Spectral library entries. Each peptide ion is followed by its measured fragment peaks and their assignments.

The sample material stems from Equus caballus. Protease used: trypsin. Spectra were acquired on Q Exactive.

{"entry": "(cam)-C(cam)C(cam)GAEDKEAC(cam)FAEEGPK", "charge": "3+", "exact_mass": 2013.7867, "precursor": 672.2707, "peak_mz": [130.087, 133.043, 144.012, 145.043, 147.113, 155.082, 161.038, 173.038, 173.092, 190.065, 195.113, 196.072, 201.087, 213.033, 218.060, 220.306, 226.119, 226.155, 232.075, 235.086, 242.060, 244.130, 244.166, 245.077, 258.108, 270.054, 280.112, 282.054, 287.081, 289.097, 301.187, 333.069, 337.150, 350.094, 355.161, 378.091, 390.089, 412.219, 430.230, 435.112, 541.262, 559.272, 630.315, 777.380, 937.409, 1008.447, 1137.489], "h": [135, 316, 91, 210, 171, 201, 103, 100, 50, 756, 86, 397, 116, 104, 96, 112, 277, 138, 55, 983, 117, 181, 409, 135, 95, 118, 115, 134, 90, 153, 999, 94, 100, 111, 110, 140, 85, 191, 416, 129, 84, 246, 372, 366, 331, 479, 226], "ann": ["y(1)-NH3+", "imm. C(cam)", "", "", "y(1)+", "int(GP)", "", "", "int(AE-CO)", "a(1)+", "", "", "int(AE)", "", "b(1)+", "", "", "y(2)-H2O+", "int(AC(cam))", "", "", "int(DK)", "y(2)+", "int(ED)", "int(GAE)", "", "", "", "", "int(C(cam)GA)", "y(3)+", "", "", "a(2)+", "", "b(2)+", "", "y(4)-H2O+", "y(4)+", "b(3)+", "y(5)-H2O+", "y(5)+", "y(6)+", "y(7)+", "y(8)+", "y(9)+", "y(10)+"]}
Reliability: 90%

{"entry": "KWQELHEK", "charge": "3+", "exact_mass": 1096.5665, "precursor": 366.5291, "peak_mz": [130.065, 130.086, 130.106, 132.081, 138.066, 139.087, 142.065, 144.081, 147.113, 151.087, 156.077, 157.097, 158.060, 159.092, 166.061, 170.060, 175.119, 187.087, 195.076, 195.113, 204.114, 212.140, 220.565, 221.103, 223.155, 234.123, 239.114, 240.134, 249.098, 251.150, 258.109, 258.145, 267.109, 270.160, 276.156, 285.120, 289.920, 296.171, 298.119, 298.155, 315.145, 315.182, 359.183, 362.182, 371.191, 377.193, 380.193, 395.203, 413.214, 426.215, 443.240, 444.187, 463.230, 490.239, 491.224, 509.236, 526.299, 555.259, 620.263, 637.333, 655.343, 765.386, 766.375, 783.399], "h": [531, 209, 38, 376, 34, 211, 82, 40, 156, 49, 38, 35, 76, 999, 60, 671, 38, 96, 34, 73, 83, 34, 45, 50, 52, 41, 122, 94, 140, 163, 55, 249, 364, 54, 136, 124, 38, 36, 74, 115, 57, 45, 46, 68, 36, 63, 128, 37, 290, 88, 35, 47, 81, 34, 122, 47, 69, 52, 51, 32, 85, 32, 124, 55], "ann": ["", "y(1)-NH3+", "", "", "", "", "", "", "y(1)+", "", "", "", "", "imm. W", "", "", "", "", "", "", "", "", "", "", "", "", "", "", "", "", "", "y(2)-H2O+", "", "", "y(2)+", "", "", "", "", "b(2)-NH3+", "", "b(2)+", "", "int(ELH-H2O)", "int(QEL)", "", "int(ELH)", "y(3)-H2O+", "y(3)+", "b(3)-NH3+", "b(3)+", "int(WQE)", "", "", "", "int(ELHE)", "y(4)+", "b(4)-NH3+", "", "y(5)-H2O+", "y(5)+", "y(6)-H2O+", "y(6)-NH3+", "y(6)+"]}
Reliability: 90%
Alternative assignments: WKQELHEK (prob. 5%)

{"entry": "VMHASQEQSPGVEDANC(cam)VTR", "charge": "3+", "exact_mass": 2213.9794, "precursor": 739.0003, "peak_mz": [133.043, 155.082, 157.097, 158.093, 171.077, 175.119, 185.092, 199.072, 199.181, 209.103, 226.155, 227.176, 230.077, 242.114, 245.077, 254.150, 267.109, 275.081, 276.166, 301.114, 304.042, 313.188, 318.123, 329.146, 335.150, 355.161, 366.165, 368.176, 375.236, 380.193, 383.193, 387.207, 400.183, 439.211, 449.194, 520.231, 526.244, 535.266, 631.263, 649.271, 649.316, 654.303, 661.362, 720.345, 764.298, 783.347, 835.374, 851.328, 911.402, 962.365, 964.417, 978.483, 980.420, 998.433, 1063.479, 1077.552, 1120.508, 1217.558], "h": [527, 861, 130, 167, 154, 543, 165, 196, 409, 195, 260, 191, 140, 127, 143, 289, 181, 193, 245, 169, 188, 119, 123, 190, 197, 124, 105, 467, 147, 127, 248, 143, 116, 283, 255, 393, 150, 170, 122, 293, 153, 195, 156, 619, 320, 315, 741, 398, 188, 187, 999, 237, 183, 195, 155, 130, 422, 619], "ann": ["imm. C(cam)", "int(PG)", "int(GV)", "y(1)-NH3+", "", "y(1)+", "int(SP)", "", "", "int(HA)", "", "", "", "int(SPG)", "int(ED)", "int(PGV)", "", "int(NC(cam))", "y(2)+", "int(DAN)", "", "", "", "", "", "", "", "b(3)+", "y(3)+", "", "int(PGVE)", "", "", "b(4)+", "", "", "b(5)+", "y(4)+", "", "", "", "b(6)+", "", "y(6)+", "", "b(7)+", "y(7)+", "", "b(8)+", "", "y(8)+", "", "b(9)-H2O+", "b(9)+", "y(9)+", "", "y(10)+", "y(11)+"]}
Reliability: 99%